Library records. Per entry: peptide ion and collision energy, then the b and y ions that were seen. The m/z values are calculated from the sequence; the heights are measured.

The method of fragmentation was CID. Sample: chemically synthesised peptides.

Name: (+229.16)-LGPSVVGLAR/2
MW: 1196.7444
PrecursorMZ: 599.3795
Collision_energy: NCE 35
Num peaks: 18
175.1190 6 y1
246.1561 1 y2
343.2543 38 b1
359.2401 2 y3
399.7452 9 y8^2
400.2757 28 b2
416.2616 7 y4
497.3285 1 b3
515.3300 8 y5
614.3984 3 y6
683.4290 30 b5
701.4304 3 y7
782.4974 24 b6
798.4832 37 y8
839.5188 34 b7
855.5047 100 y9
952.6029 23 b8
1023.6400 27 b9

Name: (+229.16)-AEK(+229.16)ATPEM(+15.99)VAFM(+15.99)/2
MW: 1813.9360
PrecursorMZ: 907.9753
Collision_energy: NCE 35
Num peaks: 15
430.2499 6 b2
593.3476 9 b7^2
666.8653 19 b8^2
693.3539 6 y10^2
716.3995 34 b9^2
751.9181 100 b10^2
787.5078 3 b3
825.4523 97 b11^2
856.3579 16 y7
858.5449 28 b4
957.4056 3 y8
959.5926 34 b5
1185.6880 6 b7
1431.7917 6 b9
1502.8289 9 b10

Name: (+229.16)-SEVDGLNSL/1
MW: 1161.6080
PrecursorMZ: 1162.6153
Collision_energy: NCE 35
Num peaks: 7
446.2448 20 b2
545.3132 14 b3
660.3402 100 b4
717.3777 17 y7
830.4457 22 b6
944.4886 14 b7
1031.5206 7 b8

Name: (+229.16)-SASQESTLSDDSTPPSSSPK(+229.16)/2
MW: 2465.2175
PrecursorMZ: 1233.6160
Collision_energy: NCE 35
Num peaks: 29
376.2757 3 y1
388.2393 2 b2
473.3285 22 y2
475.2714 2 b3
560.3605 7 y3
603.3300 4 b4
647.3926 5 y4
732.3726 12 b5
734.4246 7 y5
819.4046 6 b6
831.4774 8 y6
920.4523 9 b7
928.5301 100 y7
1029.5778 8 y8
1033.5364 12 b8
1116.6099 43 y9
1120.5684 9 b9
1235.5953 5 b10
1346.6637 5 y11
1350.6222 44 b11
1433.6957 11 y12
1437.6543 7 b12
1538.7019 37 b13
1546.7798 3 y13
1647.8275 3 y14
1734.8595 5 y15
1819.8395 2 b16
1906.8716 2 b17
1993.9036 5 b18

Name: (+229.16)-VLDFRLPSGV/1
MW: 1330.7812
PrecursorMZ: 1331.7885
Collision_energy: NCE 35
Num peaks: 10
557.3496 7 b3
628.3777 2 y6
704.4180 2 b4
775.4461 100 y7
860.5192 11 b5
890.4730 3 y8
973.6032 6 b6
1003.5571 1 y9
1157.6880 3 b8
1214.7095 5 b9